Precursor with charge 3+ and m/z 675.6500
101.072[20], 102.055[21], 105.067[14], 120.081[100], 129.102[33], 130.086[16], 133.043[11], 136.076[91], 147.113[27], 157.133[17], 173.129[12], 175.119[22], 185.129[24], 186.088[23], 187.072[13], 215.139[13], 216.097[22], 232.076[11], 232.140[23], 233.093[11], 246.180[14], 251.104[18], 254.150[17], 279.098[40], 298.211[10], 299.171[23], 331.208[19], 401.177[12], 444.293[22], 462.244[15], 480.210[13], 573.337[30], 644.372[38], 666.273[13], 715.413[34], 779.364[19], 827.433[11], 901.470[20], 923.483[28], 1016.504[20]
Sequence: SQQGIAC[Carbamidomethyl]YTDGEAAELVGR (high, 99%)
Modified residues: carbamidomethylation on C7 | Chemical formula: C83H133N25O32S | Calculated mass: 2023.9269 Da | Mass error: +0.6 ppm | Intensity explained: 47% | Bonds covered: 11 of 18 | Source protein: Catalase (katA, P0A324) | Position in protein: 220-238 | Residues whose order the peaks leave open: S1-Q2, Q3-G4, I5-T9, G11-E12
Annotation: imm. Q = 101.072 | imm. E = 102.055 | imm. C(cam) = 133.043 | imm. Y = 136.076 | y1 = 175.119 | b2 = 216.097 | y2 = 232.140 | internal QGI = 299.171 | y3 = 331.208 | b4 = 401.177 | y4 = 444.293 | y5 = 573.337 | y6 = 644.372 | y7 = 715.413 | y8-NH3 = 827.433 | y9 = 901.470 | y10 = 1016.504

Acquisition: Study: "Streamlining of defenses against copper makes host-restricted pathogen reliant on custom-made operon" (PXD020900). The sample comes from Bordetella bronchiseptica. The sample: material: cells; medium: Stainer-Scholte medium. The protease here was trypsin. Instrument of acquisition: Q Exactive.